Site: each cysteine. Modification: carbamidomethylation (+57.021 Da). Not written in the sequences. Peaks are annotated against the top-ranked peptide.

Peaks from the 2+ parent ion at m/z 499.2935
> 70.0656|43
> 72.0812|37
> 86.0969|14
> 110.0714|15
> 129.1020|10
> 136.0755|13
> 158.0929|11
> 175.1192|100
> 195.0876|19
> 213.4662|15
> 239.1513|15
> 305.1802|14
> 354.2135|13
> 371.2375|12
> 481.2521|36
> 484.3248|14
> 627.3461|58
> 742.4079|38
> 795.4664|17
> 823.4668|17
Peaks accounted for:
- 175.1192: y1
- 627.3461: b5
- 70.0656: P immonium
- 742.4079: y6
- 72.0812: V immonium
- 823.4668: b7
- 795.4664: a7
- 239.1513: b2-NH3
- 86.0969: L/I immonium
- 484.3248: y4
- 354.2135: y3-NH3
- 371.2375: y3
- 158.0929: y1-NH3
Best hit: VREELPVR
Reliability: secure
Lower-ranked matches: none found
Formula: C43H76N14O13
Share of listed intensity explained: 76%
Backbone bonds with an ion: 4 of 7
Measured neutral mass: 996.572 Da

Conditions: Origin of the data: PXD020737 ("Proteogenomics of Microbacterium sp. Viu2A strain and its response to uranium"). The specimen is from Microbacterium sp. enzyme=trypsin. Instrument of acquisition: Q Exactive HF.